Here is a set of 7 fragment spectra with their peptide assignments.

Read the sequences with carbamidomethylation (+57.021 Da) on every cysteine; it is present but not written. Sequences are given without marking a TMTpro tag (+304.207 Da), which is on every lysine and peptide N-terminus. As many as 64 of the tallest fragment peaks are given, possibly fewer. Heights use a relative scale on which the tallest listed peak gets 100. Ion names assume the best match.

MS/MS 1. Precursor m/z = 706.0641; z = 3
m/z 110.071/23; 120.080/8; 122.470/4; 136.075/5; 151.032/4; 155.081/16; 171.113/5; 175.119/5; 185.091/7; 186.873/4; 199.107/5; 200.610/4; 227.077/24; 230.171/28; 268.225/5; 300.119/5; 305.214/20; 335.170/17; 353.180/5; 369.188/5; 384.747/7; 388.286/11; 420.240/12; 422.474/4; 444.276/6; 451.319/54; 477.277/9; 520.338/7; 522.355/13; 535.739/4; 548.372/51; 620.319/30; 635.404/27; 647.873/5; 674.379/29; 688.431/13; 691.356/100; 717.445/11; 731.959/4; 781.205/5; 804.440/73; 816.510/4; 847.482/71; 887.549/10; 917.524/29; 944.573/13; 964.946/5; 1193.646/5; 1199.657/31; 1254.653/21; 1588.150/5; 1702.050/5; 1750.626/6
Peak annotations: [(451.319, "y1+"), (548.372, "y2+"), (635.404, "y3+"), (847.482, "y5+"), (1199.657, "y9+"), (420.240, "b1+"), (620.319, "b3+"), (691.356, "b4+"), (804.440, "b5+"), (917.524, "b6+"), (647.873, "y10-H2O++"), (155.081, "int. PG"), (171.113, "int. PT-CO"), (185.091, "int. SP"), (199.107, "int. PT"), (300.119, "int. PDS"), (353.180, "int. PGPT"), (305.214, "intact tag")]
Ranked matches:
#1 DAEAIIPGPTPDSPK 0.99
Modified residues: only the fixed ones; Calculated monoisotopic mass: 2115.1709 Da; Mass error: -0.2 ppm; Intensity explained: 62%; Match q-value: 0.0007; Measured neutral mass: 2115.170 Da

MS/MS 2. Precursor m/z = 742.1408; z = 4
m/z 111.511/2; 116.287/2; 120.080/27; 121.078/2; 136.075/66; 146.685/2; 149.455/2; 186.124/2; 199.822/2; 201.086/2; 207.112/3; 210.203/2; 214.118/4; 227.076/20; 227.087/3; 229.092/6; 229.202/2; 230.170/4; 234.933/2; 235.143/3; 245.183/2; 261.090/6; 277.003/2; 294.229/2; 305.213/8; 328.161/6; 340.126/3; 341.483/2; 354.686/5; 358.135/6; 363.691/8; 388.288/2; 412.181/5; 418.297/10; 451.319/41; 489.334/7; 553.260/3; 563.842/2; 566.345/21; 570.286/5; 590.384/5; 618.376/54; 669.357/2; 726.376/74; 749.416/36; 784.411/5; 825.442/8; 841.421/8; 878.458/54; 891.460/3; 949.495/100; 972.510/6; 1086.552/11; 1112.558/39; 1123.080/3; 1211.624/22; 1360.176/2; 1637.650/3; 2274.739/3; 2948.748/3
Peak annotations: [(451.319, "y1+"), (566.345, "y2+"), (726.376, "y3+"), (363.691, "y3++"), (825.442, "y4+"), (972.510, "y5+"), (1086.552, "y6+"), (418.297, "b1+"), (489.334, "b2+"), (618.376, "b3+"), (749.416, "b4+"), (878.458, "b5+"), (949.495, "b6+"), (1112.558, "b7+"), (1211.624, "b8+"), (354.686, "y3-H2O++"), (590.384, "a3+"), (186.124, "int. NV-CO"), (201.086, "int. AE"), (214.118, "int. NV"), (229.092, "int. NN"), (261.090, "int. EM"), (328.161, "int. NNV"), (340.126, "int. ENN-H2O"), (358.135, "int. ENN"), (120.080, "imm F"), (136.075, "imm Y"), (305.213, "intact tag")]
Ranked matches:
#1 LAEMEAYVLENNVVNFVCDK 0.99
Modified residues: only the fixed ones; Calculated monoisotopic mass: 2964.5222 Da; Mass error: +4.0 ppm; Intensity explained: 85%; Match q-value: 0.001; Measured neutral mass: 2964.534 Da

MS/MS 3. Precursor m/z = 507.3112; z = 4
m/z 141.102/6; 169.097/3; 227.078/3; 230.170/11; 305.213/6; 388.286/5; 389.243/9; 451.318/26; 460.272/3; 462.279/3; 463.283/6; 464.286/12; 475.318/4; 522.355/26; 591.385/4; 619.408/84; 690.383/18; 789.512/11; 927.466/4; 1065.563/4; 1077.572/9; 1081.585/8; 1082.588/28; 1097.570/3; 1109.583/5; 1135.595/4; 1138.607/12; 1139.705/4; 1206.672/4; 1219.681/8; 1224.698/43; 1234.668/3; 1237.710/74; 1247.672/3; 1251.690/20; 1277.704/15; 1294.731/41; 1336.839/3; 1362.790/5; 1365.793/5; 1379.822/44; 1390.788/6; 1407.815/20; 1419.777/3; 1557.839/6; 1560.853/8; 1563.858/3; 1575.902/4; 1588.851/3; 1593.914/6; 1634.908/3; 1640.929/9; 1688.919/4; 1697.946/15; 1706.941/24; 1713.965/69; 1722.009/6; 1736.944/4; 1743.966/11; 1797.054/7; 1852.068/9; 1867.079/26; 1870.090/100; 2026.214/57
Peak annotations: [(451.318, "y1+"), (522.355, "y2+"), (619.408, "y3+"), (789.512, "y5+"), (1336.839, "y7+"), (690.383, "b3+"), (1237.710, "b5+"), (1294.731, "b6+"), (1407.815, "b7+"), (1575.902, "b9+"), (1277.704, "b6-NH3+"), (1390.788, "b7-NH3+"), (1379.822, "a7+"), (2026.214, "p+"), (305.213, "intact tag")]
Ranked matches:
#1 RNDKDGIPAK 0.99
Modified residues: only the fixed ones; Calculated monoisotopic mass: 2025.2153 Da; Mass error: +0.2 ppm; Intensity explained: 44%; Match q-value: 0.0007; Measured neutral mass: 2025.216 Da

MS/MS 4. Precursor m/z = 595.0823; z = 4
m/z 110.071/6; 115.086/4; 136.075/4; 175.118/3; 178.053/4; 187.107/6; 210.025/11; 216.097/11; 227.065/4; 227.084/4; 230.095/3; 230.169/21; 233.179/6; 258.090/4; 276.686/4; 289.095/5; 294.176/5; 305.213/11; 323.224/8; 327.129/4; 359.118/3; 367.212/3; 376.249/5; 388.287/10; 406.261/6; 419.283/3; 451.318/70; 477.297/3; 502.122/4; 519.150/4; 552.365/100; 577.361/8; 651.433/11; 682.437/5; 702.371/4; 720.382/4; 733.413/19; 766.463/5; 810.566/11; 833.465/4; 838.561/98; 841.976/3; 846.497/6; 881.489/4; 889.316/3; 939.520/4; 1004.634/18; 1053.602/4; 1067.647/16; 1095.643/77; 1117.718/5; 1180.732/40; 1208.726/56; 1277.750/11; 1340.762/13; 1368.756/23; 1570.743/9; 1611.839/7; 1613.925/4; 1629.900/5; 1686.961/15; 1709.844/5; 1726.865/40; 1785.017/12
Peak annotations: [(451.318, "y1+"), (552.365, "y2+"), (276.686, "y2++"), (651.433, "y3+"), (766.463, "y4+"), (881.489, "y5+"), (406.261, "b1+"), (838.561, "b2+"), (1095.643, "b4+"), (1208.726, "b5+"), (1368.756, "b6+"), (1611.839, "b8+"), (1726.865, "b9+"), (1709.844, "b9-NH3+"), (810.566, "a2+"), (1067.647, "a4+"), (1180.732, "a5+"), (1340.762, "a6+"), (230.095, "int. PC-CO"), (258.090, "int. PC"), (289.095, "int. CQ"), (359.118, "int. QDD"), (519.150, "int. CQDD"), (305.213, "intact tag")]
Ranked matches:
#1 TKPCLCQDDVTK 0.99
Modified residues: only the fixed ones; Calculated monoisotopic mass: 2376.2963 Da; Mass error: +1.6 ppm; Intensity explained: 69%; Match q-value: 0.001; Measured neutral mass: 2376.300 Da

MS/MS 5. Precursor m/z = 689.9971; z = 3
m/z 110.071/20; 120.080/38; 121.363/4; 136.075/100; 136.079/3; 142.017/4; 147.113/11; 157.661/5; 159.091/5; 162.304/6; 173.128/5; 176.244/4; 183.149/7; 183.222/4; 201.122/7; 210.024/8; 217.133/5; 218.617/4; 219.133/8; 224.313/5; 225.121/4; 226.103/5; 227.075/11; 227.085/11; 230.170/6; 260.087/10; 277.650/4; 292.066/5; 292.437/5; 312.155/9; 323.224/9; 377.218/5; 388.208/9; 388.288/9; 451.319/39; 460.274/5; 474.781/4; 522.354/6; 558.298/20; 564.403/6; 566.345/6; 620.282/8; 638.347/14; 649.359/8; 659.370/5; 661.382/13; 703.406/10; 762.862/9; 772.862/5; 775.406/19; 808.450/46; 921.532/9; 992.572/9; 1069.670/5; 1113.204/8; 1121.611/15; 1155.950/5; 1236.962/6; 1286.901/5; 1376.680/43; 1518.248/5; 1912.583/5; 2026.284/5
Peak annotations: [(219.133, "y2+"), (638.347, "b3+"), (775.406, "b4+"), (388.208, "b4++"), (1376.680, "b9+"), (201.122, "y2-H2O+"), (110.071, "imm H"), (120.080, "imm F"), (136.075, "imm Y")]
Ranked matches:
#1 MTTHPVEFEM[Oxidation]YYSL 0.90
Modified residues: oxidation on M10; Calculated monoisotopic mass: 2066.9654 Da; Mass error: +2.0 ppm; Intensity explained: 37%; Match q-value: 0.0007; Measured neutral mass: 2066.969 Da

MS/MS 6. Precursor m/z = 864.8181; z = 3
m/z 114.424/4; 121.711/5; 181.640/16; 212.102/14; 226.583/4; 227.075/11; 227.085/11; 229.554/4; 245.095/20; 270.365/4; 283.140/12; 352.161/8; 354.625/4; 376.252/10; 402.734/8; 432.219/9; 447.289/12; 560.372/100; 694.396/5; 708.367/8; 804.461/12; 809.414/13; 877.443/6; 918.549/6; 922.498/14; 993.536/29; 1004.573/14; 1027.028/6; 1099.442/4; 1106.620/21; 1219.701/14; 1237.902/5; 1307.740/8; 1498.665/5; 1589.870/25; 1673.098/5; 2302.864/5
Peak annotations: [(432.219, "y4+"), (708.367, "y6+"), (809.414, "y7+"), (922.498, "y8+"), (993.536, "y9+"), (1106.620, "y10+"), (1219.701, "y11+"), (376.252, "b1+"), (447.289, "b2+"), (560.372, "b3+"), (804.461, "b5+"), (1004.573, "b7+"), (212.102, "int. PN"), (245.095, "int. PM[Oxidation]"), (283.140, "int. PNA")]
Ranked matches:
#1 AALPM[Oxidation]LSPNASLLALTYLGAER 0.99
Modified residues: oxidation on M5; Calculated monoisotopic mass: 2591.4318 Da; Mass error: +0.3 ppm; Intensity explained: 66%; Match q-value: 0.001; Measured neutral mass: 2591.432 Da

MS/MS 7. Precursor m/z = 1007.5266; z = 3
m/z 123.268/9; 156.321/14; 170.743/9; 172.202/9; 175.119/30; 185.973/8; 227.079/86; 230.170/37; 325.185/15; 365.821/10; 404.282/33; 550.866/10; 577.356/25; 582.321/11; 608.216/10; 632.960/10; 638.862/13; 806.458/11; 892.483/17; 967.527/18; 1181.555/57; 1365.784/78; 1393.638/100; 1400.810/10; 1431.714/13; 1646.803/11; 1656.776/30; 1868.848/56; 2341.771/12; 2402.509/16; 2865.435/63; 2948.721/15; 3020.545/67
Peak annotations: [(175.119, "y1+"), (325.185, "y5++"), (892.483, "y8+"), (1181.555, "y10+"), (1393.638, "y12+"), (404.282, "b1+"), (577.356, "b5++"), (1365.784, "b7+"), (3020.545, "p+")]
Ranked matches:
#1 VSTEKPDVYPDCESVGVEVFR 0.90
Modified residues: only the fixed ones; Calculated monoisotopic mass: 3019.5458 Da; Mass error: +4.0 ppm; Intensity explained: 46%; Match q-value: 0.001; Measured neutral mass: 3019.558 Da

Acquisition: For digestion, trypsin was used. Measurements were performed with Orbitrap Exploris 480 as the instrument. Where isotope peaks gave a fragment's charge, it was converted to its singly charged m/z.